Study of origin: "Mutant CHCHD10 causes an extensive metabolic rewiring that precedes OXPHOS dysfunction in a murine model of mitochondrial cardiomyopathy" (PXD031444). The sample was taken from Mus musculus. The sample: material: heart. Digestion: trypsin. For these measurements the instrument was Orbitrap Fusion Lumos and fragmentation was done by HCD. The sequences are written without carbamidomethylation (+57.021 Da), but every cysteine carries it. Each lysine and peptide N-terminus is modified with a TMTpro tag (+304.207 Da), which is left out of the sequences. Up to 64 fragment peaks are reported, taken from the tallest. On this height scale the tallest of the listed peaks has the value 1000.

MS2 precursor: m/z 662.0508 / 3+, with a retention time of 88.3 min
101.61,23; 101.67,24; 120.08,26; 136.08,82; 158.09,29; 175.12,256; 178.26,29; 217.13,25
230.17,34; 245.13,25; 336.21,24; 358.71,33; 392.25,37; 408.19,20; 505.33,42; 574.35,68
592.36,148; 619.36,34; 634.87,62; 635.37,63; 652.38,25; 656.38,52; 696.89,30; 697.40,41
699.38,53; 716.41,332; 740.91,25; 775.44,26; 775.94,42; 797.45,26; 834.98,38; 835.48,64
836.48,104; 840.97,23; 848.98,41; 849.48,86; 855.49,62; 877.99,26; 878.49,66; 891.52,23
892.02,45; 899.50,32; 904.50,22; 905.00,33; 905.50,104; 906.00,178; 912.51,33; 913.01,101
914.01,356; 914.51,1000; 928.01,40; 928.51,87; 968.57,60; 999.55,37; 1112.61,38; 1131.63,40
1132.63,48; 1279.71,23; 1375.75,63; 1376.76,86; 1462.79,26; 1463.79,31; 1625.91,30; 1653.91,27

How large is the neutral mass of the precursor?
Result 1983.131 Da; calc: (m/z − 1.00728) × 3.

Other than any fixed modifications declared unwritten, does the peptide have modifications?
No, none.

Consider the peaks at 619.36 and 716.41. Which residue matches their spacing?
The gap amounts to 97.05; the matching residue is proline (P) at residue mass 97.05.

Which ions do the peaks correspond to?
175.12,y1 +R
619.36,y5
716.41,y6 +P
358.71,y6^2+
696.89,y11^2+
392.25,b1 +S
505.33,b2 +L
592.36,b3 +S
836.48,b5 +PF
999.55,b6 +Y
634.87,b8^2+ +LR
775.44,b11^2+ +PPS
848.98,b12^2+ +F
158.09,y1-NH3
699.38,y6-NH3
855.49,y7-NH3
968.57,y8-NH3
1131.63,y9-NH3
1375.75,y11-NH3
1462.79,y12-NH3
574.35,b3-H2O
656.38,parent-NH3^3+
408.19,int(PFY)
120.08,imm. F
136.08,imm. Y
635.37,b8^2+ isotope
697.40,y11^2+ isotope
775.94,b11^2+ isotope
1132.63,y9-NH3 isotope
1376.76,y11-NH3 isotope
1463.79,y12-NH3 isotope

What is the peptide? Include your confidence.
- SLSPFYLRPPSFLR, confident, 99%

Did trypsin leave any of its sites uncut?
None were missed.

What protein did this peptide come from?
Alpha-crystallin B chain (Cryab, P23927), residues 43 to 56.

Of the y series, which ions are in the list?
y1, y5, y6 and y11.